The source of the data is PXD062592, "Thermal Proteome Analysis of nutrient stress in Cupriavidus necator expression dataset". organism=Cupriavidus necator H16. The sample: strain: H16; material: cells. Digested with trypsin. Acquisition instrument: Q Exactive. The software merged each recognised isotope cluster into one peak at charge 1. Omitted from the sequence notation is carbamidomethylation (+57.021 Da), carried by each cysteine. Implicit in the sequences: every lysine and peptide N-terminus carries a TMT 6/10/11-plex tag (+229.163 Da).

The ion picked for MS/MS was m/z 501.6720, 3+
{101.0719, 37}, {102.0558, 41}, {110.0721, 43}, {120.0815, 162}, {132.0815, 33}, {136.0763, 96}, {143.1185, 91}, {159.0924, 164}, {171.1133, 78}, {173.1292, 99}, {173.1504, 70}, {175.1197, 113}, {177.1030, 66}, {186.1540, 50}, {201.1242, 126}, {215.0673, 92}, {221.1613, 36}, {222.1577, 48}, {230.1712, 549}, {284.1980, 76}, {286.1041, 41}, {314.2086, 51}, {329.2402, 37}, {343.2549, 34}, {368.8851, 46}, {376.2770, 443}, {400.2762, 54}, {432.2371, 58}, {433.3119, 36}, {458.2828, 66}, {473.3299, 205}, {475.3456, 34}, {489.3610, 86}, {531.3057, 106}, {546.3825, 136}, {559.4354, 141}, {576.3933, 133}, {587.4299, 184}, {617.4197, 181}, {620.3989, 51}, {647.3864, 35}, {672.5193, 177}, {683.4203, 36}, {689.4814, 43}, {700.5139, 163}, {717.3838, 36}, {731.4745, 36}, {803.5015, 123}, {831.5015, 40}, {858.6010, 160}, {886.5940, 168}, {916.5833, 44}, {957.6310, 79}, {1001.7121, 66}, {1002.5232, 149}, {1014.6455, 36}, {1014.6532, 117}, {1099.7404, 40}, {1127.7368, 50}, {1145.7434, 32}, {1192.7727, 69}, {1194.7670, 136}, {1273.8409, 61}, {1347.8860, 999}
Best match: KLWAGIK
Posterior probability: 0.99
Modified residues: only the fixed ones
Theoretical neutral mass: 1501.9953 Da
Precursor mass error: -0.8 ppm
Bond coverage: 6 of 6
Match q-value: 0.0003
Protein match: Aconitate hydratase (acnA, Q0K8F1)
Species: Cupriavidus necator
Peptide ends: one end was not made by the enzyme
Peak assignments: 376.2770 [y1], 489.3610 [y2], 546.3825 [y3], 617.4197 [y4], 803.5015 [y5], 916.5833 [y6], 587.4299 [b1], 700.5139 [b2], 886.5940 [b3], 957.6310 [b4], 1014.6532 [b5], 1127.7368 [b6], 559.4354 [a1], 672.5193 [a2], 858.6010 [a3], 1099.7404 [a6], 159.0924 [imm(W)], 230.1712 [intact tag]